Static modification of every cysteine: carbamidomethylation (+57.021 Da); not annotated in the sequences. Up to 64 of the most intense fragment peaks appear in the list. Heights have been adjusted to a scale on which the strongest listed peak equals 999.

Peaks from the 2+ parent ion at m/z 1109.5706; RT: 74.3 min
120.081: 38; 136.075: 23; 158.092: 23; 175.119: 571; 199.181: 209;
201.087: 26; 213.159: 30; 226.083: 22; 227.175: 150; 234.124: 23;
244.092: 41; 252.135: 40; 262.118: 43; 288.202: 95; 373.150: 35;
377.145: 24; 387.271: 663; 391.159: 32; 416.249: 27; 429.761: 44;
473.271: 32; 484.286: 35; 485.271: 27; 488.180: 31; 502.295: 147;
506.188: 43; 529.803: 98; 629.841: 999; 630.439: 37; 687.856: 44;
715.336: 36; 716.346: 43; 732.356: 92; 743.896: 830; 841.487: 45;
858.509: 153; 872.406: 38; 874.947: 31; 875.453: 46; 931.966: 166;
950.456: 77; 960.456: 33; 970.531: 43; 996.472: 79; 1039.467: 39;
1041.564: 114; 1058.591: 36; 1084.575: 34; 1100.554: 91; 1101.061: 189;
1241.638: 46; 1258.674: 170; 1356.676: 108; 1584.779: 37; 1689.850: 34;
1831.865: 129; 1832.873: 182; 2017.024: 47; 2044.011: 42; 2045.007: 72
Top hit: LIENFDIDAEAESLRDVIR, 99%
Elemental formula: C96H156N26O34
Calculated mass: 2217.1277 Da
Mass error: -0.5 ppm
Cleavages seen: 11 of 18
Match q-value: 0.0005
Protein match: DNA-directed RNA polymerase subunit beta' (rpoC, P9WGY7)
Order not fixed by the main ion series: F5-D6, I7-D8, A9-E10, A11-E12, S13-R15
Fragment ions:
120.081: 38 "F immonium"; 136.075: 23 "?"; 158.092: 23 "y_1-NH3"; 175.119: 571 "y_1"; 199.181: 209 "a_2";
201.087: 26 "int AE"; 213.159: 30 "int VI"; 226.083: 22 "int EN-H2O"; 227.175: 150 "b_2"; 234.124: 23 "int NF-CO";
244.092: 41 "int EN"; 252.135: 40 "?"; 262.118: 43 "int NF"; 288.202: 95 "y_2"; 373.150: 35 "int ENF-H2O";
377.145: 24 "int NFD"; 387.271: 663 "y_3"; 391.159: 32 "int ENF"; 416.249: 27 "?"; 429.761: 44 "?";
473.271: 32 "?"; 484.286: 35 "y_4-H2O"; 485.271: 27 "y_4-NH3"; 488.180: 31 "?"; 502.295: 147 "y_4";
506.188: 43 "int ENFD"; 529.803: 98 "y_9++"; 629.841: 999 "y_11++"; 630.439: 37 "?"; 687.856: 44 "?";
715.336: 36 "b_6-NH3"; 716.346: 43 "?"; 732.356: 92 "b_6"; 743.896: 830 "y_13++"; 841.487: 45 "y_7-NH3";
858.509: 153 "y_7"; 872.406: 38 "?"; 874.947: 31 "y_15++"; 875.453: 46 "y_15++ M+1"; 931.966: 166 "y_16++";
950.456: 77 "?"; 960.456: 33 "b_8"; 970.531: 43 "y_8-NH3"; 996.472: 79 "?"; 1039.467: 39 "?";
1041.564: 114 "y_9-NH3"; 1058.591: 36 "y_9"; 1084.575: 34 "?"; 1100.554: 91 "parent-H2O++"; 1101.061: 189 "parent-NH3++";
1241.638: 46 "y_11-NH3"; 1258.674: 170 "y_11"; 1356.676: 108 "y_12-NH3"; 1584.779: 37 "y_14-NH3"; 1689.850: 34 "?";
1831.865: 129 "b_16"; 1832.873: 182 "b_16 M+1"; 2017.024: 47 "?"; 2044.011: 42 "b_18"; 2045.007: 72 "b_18 M+1"

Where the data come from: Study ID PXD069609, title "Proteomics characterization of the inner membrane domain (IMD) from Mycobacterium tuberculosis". This sample is of Mycobacterium tuberculosis TBR27 origin. Membrane fractions pelleted, SDS-PAGE short run, in-gel trypsin digestion; nanoLC on C18 column, 150 min gradient, Q Exactive DDA, HCD. Sample details: material: inner membrane domain fraction; medium: Middlebrook 7H9 with OADC. The sample was digested using trypsin. Instrument | Q Exactive.